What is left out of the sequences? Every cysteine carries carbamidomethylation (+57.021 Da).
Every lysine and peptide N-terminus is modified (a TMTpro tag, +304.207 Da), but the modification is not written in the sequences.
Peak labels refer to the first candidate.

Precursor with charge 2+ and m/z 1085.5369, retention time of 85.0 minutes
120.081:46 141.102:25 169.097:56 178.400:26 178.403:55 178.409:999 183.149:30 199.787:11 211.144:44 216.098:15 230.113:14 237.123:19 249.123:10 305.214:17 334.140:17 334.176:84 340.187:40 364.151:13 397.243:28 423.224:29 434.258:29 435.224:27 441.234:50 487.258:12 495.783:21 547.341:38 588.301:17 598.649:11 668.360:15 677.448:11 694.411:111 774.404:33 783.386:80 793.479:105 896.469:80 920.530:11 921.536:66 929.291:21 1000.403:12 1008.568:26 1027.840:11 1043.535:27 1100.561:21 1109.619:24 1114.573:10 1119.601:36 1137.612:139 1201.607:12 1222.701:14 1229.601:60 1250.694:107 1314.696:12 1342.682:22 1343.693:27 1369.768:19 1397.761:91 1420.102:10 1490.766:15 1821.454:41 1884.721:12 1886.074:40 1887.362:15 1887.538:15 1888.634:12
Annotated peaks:
- b3 +YAE, 668.360
- b4 +D, 783.386
- b5 +I, 896.469
- b6 +F, 1043.535
- b7 +G, 1100.561
- b8 +E, 1229.601
- b9 +L, 1342.682
- y2-H2O, 249.123
- y3-NH3, 364.151
- a8, 1201.607
- a9, 1314.696
- imm(F), 120.081
- whole tag, 305.214
- b9 iso1, 1343.693
Interpretation: YAEDIFGELFTQANTF
Reliability: 0.90
PTMs: only the fixed ones
Chemical formula: C95[13C]7H145N19[15N]2O31
Calculated monoisotopic mass: 2169.0591 Da
Precursor mass error: +0.1 ppm
Cleavages seen: 7 of 15
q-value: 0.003
Protein: Actin-binding protein WASF2 (WASF2, Q9Y6W5)
Position in protein: 46-61
Organism: Homo sapiens
Observed mass: 2169.059 Da
Termini: one end was not made by the enzyme
Order taken from the database: Y1-E3, F10-F16

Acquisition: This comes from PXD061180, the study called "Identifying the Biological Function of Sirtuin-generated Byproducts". Species of origin: Homo sapiens. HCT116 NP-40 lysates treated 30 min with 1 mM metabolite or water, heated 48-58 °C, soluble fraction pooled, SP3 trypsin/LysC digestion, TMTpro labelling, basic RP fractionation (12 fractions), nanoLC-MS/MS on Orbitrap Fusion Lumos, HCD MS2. Conditions of this sample: strain: HCT116; material: cell lysate; extract: soluble fraction after 48-58 °C heat gradient; multiplexed treatments: water control, O-acetyl-ADP-ribose, ADP-ribose, nicotinamide, NAD, AMP (1 mM each). Proteolytic enzyme: trypsin. Run on Orbitrap Fusion Lumos, fragmented with HCD.